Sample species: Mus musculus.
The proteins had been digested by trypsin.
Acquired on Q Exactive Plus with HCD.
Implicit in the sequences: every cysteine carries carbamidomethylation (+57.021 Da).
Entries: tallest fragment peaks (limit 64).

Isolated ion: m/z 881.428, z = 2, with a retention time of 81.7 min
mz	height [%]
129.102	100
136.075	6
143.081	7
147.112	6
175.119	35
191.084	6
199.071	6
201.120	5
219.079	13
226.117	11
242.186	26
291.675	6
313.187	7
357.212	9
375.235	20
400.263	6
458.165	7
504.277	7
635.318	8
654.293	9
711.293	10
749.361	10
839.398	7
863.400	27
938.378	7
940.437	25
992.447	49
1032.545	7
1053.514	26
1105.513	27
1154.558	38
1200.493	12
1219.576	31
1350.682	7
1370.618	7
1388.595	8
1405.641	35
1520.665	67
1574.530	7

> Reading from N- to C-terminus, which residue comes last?
Arginine, i.e. R.

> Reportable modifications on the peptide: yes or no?
No modifications to list.

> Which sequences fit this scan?
1. LKDGENLENNMESLR [high]

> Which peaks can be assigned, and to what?
1520.665: y13 | 992.447: y8 | 175.119: y1 | 1405.641: y12 | 1219.576: y10 | 863.400: y7 | 242.186: b2 | 375.235: y3 | 749.361: y6 | 357.212: b3 | 635.318: y5 | 504.277: y4

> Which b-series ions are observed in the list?
b2 and b3.

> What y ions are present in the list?
y1, y3, y4, y5, y6, y7, y8, y10, y12 and y13.

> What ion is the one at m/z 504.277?
m/z 504.277 is y4: the last 4 residues (ESLR), charge 1+.

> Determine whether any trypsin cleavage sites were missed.
Number missed: 1, directly after K2.